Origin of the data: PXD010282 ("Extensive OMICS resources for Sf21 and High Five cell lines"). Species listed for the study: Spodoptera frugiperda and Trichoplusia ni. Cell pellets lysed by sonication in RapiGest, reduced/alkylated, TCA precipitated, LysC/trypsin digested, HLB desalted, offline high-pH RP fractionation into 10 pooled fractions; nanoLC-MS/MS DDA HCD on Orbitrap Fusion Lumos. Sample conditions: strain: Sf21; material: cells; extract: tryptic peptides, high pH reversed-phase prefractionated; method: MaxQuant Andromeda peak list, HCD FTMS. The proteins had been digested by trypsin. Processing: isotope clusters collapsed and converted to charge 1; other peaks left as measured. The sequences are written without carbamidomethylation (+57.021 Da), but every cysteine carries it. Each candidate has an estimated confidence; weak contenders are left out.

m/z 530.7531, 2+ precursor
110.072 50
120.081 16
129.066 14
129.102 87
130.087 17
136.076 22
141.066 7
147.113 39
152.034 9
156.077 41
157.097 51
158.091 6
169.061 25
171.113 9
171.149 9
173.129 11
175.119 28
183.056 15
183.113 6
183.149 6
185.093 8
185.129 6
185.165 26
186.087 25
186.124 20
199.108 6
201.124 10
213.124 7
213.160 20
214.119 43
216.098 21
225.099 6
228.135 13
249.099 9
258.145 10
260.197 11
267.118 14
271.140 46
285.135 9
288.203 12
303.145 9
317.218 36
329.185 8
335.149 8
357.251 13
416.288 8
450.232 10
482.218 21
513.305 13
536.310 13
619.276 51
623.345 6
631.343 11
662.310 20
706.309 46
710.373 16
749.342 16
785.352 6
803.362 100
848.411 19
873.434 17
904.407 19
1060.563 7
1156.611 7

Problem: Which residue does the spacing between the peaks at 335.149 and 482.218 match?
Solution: A gap of 147.069 fits phenylalanine (F), residue mass 147.068.

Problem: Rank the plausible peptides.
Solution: GVTPSHFCR
P(correct): 99%

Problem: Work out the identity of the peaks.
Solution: H immonium (110.07), F immonium (120.08), a2 (129.10), b2 (157.10), y1-NH3 (158.09), y1 (175.12), b3 (258.15), y2 (335.15), y3 (482.22), y4 (619.28), y5 (706.31), y6-H2O (785.35), y6 (803.36), y7 (904.41)

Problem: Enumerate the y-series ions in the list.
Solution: y1, y2, y3, y4, y5, y6 and y7.

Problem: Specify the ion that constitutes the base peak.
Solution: m/z 803.362 is assigned as y6, that is, the last 6 residues (PSHFCR), charge 1+.

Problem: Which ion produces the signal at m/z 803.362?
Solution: Peak at m/z 803.362, assigned y6: the last 6 residues (PSHFCR), charge 1+.